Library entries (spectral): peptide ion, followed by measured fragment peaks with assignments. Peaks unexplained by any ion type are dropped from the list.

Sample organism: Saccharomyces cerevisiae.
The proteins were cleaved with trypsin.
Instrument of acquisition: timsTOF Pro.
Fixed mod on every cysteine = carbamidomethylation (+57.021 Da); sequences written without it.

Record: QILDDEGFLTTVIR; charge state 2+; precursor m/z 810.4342
242.148 29 b2
344.143 20 int LDD
355.228 58 b3
452.248 28 b4-H2O
473.181 21 int LDDE
589.364 100 y5
696.307 22 b6-H2O
702.446 84 y6
906.530 30 y8
1150.602 39 y10
Probability: 0.99